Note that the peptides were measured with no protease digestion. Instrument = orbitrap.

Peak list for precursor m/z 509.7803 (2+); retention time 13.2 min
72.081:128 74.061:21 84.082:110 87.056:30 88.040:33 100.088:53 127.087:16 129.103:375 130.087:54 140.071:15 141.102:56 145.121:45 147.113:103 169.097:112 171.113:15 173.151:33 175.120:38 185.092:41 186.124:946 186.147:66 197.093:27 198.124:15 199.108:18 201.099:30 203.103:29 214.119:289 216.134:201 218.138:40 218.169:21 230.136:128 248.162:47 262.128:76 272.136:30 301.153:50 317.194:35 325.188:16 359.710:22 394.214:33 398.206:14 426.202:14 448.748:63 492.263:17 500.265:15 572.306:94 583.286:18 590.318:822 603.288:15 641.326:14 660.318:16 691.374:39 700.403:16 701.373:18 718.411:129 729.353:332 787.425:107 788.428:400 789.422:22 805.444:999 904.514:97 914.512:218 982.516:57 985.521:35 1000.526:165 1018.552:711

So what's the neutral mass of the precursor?
1017.546 Da = 2 × (m/z − 1.00728).

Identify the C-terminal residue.
Lysine, i.e. K.

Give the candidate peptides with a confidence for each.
{"NVSKPSGTTK": "99%"}

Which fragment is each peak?
805.444,y8
186.124,a2
590.318,y6
1018.552,precursor
129.103,y1-18
214.119,b2
216.134,SK internal
718.411,y7
72.081,immonium V
84.082,immonium K-17
787.425,y8-18
147.113,y1
904.514,y9
572.306,y6-18
130.087,y1-17
301.153,b3
248.162,y2
185.092,PS internal
87.056,a1
203.103,TT internal
197.093,b2-17
359.710,y7^2
74.061,immonium T
700.403,y7-18
198.124,SK-18 internal

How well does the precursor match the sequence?
Taking 509.7800 as the calculated m/z, the error equals +0.6 ppm.

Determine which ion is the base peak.
mz=805.444; ion=y8; description=the last 8 residues (SKPSGTTK), charge 1+